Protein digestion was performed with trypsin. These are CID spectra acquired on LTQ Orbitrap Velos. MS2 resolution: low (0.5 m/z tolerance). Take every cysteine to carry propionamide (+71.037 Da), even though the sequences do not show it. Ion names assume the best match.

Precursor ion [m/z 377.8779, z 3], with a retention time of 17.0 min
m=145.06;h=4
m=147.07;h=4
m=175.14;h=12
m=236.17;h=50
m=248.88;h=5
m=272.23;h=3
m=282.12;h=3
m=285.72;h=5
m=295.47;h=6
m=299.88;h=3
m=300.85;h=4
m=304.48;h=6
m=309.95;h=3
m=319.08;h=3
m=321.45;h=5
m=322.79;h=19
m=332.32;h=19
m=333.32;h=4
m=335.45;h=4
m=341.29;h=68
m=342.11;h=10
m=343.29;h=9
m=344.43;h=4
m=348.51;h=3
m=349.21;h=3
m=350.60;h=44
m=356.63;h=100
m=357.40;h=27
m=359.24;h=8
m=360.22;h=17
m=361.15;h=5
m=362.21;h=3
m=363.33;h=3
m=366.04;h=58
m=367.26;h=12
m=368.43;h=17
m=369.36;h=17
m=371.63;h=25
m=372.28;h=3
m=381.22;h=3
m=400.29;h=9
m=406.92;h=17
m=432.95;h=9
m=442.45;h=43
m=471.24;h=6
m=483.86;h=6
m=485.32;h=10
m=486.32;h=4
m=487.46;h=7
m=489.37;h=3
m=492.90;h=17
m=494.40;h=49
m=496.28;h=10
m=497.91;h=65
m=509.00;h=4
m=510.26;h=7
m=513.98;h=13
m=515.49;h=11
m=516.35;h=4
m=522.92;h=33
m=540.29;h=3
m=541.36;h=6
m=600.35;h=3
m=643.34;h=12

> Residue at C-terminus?
It is lysine (K).

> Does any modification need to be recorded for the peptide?
Yes, it has oxidation on M1.

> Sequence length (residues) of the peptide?
Length: 10 residues.

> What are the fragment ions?
147.07 -> y1, 400.29 -> y3, 471.24 -> y4, 236.17 -> y4^2, 600.35 -> y5, 300.85 -> y5^2, 406.92 -> y7^2, 442.45 -> y8^2, 492.90 -> y9^2, 643.34 -> b6-18

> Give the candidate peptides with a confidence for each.
- M(ox)TAVLEAPRK (good)

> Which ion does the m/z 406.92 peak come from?
The peak at m/z 406.92 comes from y7^2, that is, the last 7 residues (VLEAPRK), charge 2+.

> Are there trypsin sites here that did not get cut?
1 skipped, after R9.

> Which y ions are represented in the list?
y1, y3, y4, y5, y7, y8 and y9.